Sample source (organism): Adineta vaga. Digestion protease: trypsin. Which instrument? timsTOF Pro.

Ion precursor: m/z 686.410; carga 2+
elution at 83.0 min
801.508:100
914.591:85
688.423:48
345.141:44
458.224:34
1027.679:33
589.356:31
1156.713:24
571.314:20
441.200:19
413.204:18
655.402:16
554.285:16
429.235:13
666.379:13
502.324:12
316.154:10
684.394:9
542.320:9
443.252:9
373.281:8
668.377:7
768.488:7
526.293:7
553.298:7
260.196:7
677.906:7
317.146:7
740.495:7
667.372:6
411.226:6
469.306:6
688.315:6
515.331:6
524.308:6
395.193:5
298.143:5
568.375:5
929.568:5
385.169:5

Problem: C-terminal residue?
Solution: That is lysine (K).

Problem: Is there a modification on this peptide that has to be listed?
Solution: No modification to report.

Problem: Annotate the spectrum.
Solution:
260.196: y2 +IK
373.281: y3 +I
502.324: y4 +E
589.356: y5 +S
688.423: y6 +V
801.508: y7 +L
914.591: y8 +L
1027.679: y9 +L
1156.713: y10 +E
345.141: b3 +TNE
458.224: b4 +L
571.314: b5 +L
684.394: b6 +L
441.200: b4-NH3
553.298: b5-H2O
554.285: b5-NH3
666.379: b6-H2O
667.372: b6-NH3
317.146: a3
429.235: internal-LVSE
443.252: internal-SEII
469.306: internal-ELLL

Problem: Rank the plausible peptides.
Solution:
1) TNELLLVSEIIK	99%